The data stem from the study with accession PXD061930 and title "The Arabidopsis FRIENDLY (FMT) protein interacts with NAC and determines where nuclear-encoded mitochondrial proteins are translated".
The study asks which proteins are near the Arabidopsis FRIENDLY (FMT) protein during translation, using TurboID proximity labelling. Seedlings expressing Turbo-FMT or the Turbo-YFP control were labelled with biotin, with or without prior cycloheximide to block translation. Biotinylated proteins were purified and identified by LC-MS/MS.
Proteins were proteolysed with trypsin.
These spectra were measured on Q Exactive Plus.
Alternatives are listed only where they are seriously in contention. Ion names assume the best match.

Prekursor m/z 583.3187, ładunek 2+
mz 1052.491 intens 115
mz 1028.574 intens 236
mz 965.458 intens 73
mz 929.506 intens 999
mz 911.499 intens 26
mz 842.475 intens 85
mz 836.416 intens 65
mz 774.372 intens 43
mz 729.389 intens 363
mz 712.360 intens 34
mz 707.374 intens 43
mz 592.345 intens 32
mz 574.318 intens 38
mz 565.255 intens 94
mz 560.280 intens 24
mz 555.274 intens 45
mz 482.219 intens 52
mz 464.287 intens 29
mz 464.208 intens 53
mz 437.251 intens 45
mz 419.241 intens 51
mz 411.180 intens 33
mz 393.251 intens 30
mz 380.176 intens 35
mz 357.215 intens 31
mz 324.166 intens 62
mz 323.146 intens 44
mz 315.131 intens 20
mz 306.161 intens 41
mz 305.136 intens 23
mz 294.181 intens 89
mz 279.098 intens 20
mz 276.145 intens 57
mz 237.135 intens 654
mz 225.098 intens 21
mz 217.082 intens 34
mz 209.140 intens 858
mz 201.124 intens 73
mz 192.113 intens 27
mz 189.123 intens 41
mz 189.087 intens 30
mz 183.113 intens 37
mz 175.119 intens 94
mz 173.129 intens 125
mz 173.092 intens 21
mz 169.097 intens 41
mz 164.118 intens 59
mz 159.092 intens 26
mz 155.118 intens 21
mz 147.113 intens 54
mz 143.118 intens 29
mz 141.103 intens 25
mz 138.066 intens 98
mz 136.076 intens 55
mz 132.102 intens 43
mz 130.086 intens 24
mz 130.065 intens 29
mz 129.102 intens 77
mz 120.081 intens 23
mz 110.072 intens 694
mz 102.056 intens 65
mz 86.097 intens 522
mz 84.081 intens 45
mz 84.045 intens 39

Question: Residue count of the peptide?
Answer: 10 residues.

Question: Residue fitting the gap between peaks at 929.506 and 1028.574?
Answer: The gap equals 99.068 and corresponds to valine (V), which has a residue mass of 99.068.

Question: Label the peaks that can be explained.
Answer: 929.506 (y8), 209.140 (a2), 110.072 (immonium H), 237.135 (b2), 86.097 (immonium L/I), 729.389 (y6), 1028.574 (y9), 175.119 (y1), 842.475 (y7), 102.056 (immonium E), 324.166 (b3), 419.241 (b4-H2O), 437.251 (b4), 555.274 (internal PTLNE), 84.045 (immonium E-H2O), 574.318 (precursor-H2O^2), 712.360 (y6-NH3), 911.499 (y8-H2O)

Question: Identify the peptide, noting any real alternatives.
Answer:
#1 HVSLPTLNER (very strong)
Apparently also in the isolation window: LSEEDQAVFK (2+), giving 147.113 (y1), 201.124 (b2), 294.181 (y2), 393.251 (y3), 464.287 (y4), 592.345 (y5), 707.374 (y6), 836.416 (y7), 965.458 (y8), 1052.491 (y9)